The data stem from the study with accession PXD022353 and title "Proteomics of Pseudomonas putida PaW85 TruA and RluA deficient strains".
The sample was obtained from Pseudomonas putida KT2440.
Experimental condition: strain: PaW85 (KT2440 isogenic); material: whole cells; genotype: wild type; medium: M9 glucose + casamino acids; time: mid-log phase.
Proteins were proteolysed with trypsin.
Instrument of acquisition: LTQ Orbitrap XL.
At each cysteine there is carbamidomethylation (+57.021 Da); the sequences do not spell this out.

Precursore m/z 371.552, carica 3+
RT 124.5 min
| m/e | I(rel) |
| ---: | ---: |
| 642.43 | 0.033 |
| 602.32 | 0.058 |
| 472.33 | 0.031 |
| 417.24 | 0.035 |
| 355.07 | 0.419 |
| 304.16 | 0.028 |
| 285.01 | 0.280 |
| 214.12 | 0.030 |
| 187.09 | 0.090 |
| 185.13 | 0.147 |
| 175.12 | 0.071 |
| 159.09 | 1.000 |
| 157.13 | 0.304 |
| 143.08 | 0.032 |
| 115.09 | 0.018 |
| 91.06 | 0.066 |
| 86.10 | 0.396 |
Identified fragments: 175.12 -> y1 +R | 304.16 -> y2 +E | 417.24 -> y3 +I | 602.32 -> y5 +GQ | 185.13 -> b2 +AL | 157.13 -> a2 | 214.12 -> int. AAA | 86.10 -> immonium L/I
Putative peptide: ALAAALGQIER - 99%
Molecular formula: C48H85N15O15 | Intensity explained: 35% | Bond coverage: 5 of 10 | Organism: Pseudomonas putida | Neutral mass: 1111.634 Da